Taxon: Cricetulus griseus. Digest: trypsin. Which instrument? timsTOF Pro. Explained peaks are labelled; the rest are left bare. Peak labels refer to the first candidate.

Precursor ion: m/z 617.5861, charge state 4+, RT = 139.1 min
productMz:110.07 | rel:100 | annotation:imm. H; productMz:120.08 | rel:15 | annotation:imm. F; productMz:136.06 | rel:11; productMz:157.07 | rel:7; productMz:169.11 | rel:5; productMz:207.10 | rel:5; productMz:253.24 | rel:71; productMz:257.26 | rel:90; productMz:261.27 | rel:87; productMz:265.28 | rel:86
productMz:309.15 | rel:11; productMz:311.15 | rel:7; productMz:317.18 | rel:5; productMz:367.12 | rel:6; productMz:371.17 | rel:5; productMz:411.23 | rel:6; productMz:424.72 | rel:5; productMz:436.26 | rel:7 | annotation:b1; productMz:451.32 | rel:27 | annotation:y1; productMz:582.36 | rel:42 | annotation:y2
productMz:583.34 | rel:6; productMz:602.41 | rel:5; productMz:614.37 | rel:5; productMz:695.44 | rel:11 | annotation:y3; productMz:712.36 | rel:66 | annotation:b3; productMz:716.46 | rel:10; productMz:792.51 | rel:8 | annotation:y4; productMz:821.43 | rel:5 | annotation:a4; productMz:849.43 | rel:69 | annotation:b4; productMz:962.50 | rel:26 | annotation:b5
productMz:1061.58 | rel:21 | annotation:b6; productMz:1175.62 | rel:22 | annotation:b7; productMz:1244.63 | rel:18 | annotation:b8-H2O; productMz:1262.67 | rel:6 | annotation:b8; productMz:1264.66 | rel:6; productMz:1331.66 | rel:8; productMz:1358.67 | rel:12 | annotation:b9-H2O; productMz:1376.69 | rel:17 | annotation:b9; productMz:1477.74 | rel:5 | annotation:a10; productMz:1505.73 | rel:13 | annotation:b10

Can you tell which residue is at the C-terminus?
Lysine, K.

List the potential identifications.
(tmtpro)-MFEHLVNSNELGPIMK(tmtpro) (99%)

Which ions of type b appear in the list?
b1, b3, b4, b5, b6, b7, b8, b9 and b10.

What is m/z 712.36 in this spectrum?
The peak at m/z 712.36 is b3: the first 3 residues (MFE), charge 1+.

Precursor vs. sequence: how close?
The deviation from the calculated m/z of 617.5888 is -4.3 ppm.

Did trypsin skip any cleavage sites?
No.